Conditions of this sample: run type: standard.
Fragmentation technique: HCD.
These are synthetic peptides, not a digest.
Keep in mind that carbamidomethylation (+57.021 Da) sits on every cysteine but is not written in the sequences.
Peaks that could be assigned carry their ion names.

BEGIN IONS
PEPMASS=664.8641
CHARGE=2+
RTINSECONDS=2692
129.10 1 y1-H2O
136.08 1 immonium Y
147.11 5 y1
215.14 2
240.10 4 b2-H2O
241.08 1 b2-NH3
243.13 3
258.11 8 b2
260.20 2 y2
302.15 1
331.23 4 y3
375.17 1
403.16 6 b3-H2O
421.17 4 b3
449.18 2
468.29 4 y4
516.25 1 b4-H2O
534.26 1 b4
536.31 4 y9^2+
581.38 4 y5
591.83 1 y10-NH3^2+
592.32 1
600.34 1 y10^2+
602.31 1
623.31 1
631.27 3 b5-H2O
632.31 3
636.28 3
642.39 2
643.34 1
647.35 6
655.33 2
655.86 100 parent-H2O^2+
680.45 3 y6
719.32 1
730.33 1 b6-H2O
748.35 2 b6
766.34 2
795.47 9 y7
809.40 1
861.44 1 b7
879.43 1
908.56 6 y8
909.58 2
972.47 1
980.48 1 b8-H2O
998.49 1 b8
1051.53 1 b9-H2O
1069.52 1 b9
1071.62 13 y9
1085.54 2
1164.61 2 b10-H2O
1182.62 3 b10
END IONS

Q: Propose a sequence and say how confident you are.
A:
#1 EQYLDVLHALK	confident, 99%

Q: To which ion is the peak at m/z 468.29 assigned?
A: Peak at m/z 468.29, assigned y4: the last 4 residues (HALK), charge 1+.

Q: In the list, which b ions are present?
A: b2, b3, b4, b6, b7, b8, b9 and b10.

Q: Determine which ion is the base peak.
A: mz=655.86; ion=parent-H2O^2+; description=the whole peptide after loss of water